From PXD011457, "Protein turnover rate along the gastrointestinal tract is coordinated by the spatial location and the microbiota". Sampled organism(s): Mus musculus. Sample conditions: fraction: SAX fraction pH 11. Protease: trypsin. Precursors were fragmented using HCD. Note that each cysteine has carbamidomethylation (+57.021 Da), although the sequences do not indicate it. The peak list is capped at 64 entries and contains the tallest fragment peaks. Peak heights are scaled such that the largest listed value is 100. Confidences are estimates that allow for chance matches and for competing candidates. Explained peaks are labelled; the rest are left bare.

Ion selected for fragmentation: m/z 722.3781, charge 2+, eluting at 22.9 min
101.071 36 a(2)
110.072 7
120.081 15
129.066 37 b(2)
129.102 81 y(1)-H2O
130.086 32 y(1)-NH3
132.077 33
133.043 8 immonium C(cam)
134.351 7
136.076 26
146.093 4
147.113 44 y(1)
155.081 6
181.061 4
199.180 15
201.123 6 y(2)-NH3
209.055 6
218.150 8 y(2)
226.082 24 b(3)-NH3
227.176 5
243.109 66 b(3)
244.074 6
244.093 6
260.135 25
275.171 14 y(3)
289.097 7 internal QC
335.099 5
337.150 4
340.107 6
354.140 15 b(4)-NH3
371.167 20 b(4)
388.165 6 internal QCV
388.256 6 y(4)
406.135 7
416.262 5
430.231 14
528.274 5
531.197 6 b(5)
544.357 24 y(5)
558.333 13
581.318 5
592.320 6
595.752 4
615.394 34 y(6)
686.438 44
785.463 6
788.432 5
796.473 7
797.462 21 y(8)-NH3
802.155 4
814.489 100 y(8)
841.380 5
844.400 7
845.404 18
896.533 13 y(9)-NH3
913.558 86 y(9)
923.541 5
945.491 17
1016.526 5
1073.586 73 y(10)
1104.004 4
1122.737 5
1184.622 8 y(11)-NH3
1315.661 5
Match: GANQCVQAARLGAK
Chance of being right: 99%
Modifications: only the fixed ones; Formula: C58H102N22O19S; Theoretical neutral mass: 1442.7412 Da; Intensity explained: 67%; Bonds covered: 11 of 13; Precursor neutral mass: 1442.742 Da